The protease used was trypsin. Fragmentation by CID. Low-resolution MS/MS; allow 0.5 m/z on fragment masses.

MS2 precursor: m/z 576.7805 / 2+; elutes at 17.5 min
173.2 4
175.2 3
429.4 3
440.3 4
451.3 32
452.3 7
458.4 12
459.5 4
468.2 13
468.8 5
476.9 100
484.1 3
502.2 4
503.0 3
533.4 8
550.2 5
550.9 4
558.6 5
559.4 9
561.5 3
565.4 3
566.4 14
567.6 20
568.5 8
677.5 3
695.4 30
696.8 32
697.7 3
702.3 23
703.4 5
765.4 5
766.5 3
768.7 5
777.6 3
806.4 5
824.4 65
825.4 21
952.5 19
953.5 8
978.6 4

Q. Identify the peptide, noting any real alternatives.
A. SLKEEDFER
How sure: 99%

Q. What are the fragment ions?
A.
  173.2 a2
  175.2 y1
  440.3 b4-18
  451.3 y3
  452.3 y3+i
  458.4 b4
  459.5 b4+i
  476.9 y7^2
  533.4 y8^2
  559.4 a5
  566.4 y4
  567.6 p-18^2
  677.5 y5-18
  695.4 y5
  702.3 b6
  703.4 b6+i
  806.4 y6-18
  824.4 y6
  825.4 y6+i
  952.5 y7
  953.5 y7+i
  978.6 b8

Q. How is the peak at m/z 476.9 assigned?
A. At m/z 476.9 the ion is y7^2, which denotes the last 7 residues (KEEDFER), charge 2+.

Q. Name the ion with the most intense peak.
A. The signal at m/z 476.9 corresponds to y7^2, namely the last 7 residues (KEEDFER), charge 2+.

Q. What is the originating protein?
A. Uncharacterized protein YuaE (yuaE, O32078), residues 114 to 122.

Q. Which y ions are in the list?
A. y1, y3, y4, y5, y6, y7 and y8.